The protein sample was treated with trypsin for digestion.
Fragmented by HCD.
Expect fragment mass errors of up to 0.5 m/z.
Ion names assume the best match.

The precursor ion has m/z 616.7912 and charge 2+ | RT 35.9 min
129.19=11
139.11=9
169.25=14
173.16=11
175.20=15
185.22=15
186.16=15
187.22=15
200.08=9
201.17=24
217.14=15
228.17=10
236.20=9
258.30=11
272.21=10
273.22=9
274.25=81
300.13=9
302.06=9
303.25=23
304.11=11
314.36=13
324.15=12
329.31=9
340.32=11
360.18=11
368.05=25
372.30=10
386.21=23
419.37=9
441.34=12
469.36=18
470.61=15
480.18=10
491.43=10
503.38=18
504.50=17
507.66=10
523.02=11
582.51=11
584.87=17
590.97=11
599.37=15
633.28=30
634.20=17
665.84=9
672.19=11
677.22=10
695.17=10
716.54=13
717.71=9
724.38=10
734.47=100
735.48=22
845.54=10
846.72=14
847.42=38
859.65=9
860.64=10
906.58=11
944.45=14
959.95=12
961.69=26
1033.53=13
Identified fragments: 175.20: y1 | 274.25: y2 | 633.28: y5 | 734.47: y6 | 847.42: y7 | 961.69: y8 | 201.17: b2 | 272.21: b3 | 386.21: b4 | 372.30: y3-NH3 | 173.16: a2 | 735.48: y6 M+1
ID: EAANLTEDDVR (0.99)
PTMs: none
Chemical formula: C49H81N15O22
Bond coverage: 7 of 10
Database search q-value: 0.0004
Protein: Zinc metallopeptidase (DR_2596, Q9RR98)
Location: 242-252
Taxon: Deinococcus radiodurans
Precursor neutral mass: 1231.568 Da
Residues the ladder does not order: E1-A2, E7-D9